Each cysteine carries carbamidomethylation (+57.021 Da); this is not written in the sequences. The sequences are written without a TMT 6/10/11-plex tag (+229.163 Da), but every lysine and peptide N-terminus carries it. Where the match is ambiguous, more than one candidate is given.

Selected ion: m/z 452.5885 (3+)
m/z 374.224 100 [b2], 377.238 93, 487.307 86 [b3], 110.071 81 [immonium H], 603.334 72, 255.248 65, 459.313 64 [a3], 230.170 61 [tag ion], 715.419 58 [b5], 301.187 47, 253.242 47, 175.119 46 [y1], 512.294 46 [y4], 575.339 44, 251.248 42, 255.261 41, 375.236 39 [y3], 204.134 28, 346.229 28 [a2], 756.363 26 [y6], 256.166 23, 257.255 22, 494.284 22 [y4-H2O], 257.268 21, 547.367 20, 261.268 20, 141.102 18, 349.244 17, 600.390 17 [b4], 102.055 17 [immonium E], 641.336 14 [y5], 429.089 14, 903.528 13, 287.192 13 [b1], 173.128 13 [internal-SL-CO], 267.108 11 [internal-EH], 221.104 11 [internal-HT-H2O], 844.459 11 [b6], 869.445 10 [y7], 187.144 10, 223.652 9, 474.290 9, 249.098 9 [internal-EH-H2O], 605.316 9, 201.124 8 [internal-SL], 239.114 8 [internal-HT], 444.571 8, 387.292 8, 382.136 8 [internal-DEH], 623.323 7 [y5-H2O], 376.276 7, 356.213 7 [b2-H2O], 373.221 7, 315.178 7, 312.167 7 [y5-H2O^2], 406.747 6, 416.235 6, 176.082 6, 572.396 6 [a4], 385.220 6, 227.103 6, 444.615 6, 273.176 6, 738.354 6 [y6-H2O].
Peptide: GSLLDEHTVR, 99%
Calculated monoisotopic mass: 1354.7408 Da
Backbone bonds with an ion: 8 of 9
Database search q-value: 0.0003
Source protein: thioredoxin-disulfide reductase (NADPH) (A0A3Q2DX38)
Position in protein: 132-141
Species: Cyprinodon variegatus
Residues the ladder does not order: T8-V9

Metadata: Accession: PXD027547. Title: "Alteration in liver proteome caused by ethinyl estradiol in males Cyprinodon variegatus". Sample origin: Cyprinodon variegatus. The sample: run type: fraction series; material: liver; sex: male; TMT mix: 5 ethinyl estradiol 100 ng/L pools and 5 solvent control (DMSO) pools; time: 7 days exposure. The enzyme used for digestion was trypsin. Mass spectrometer: LTQ Orbitrap Elite.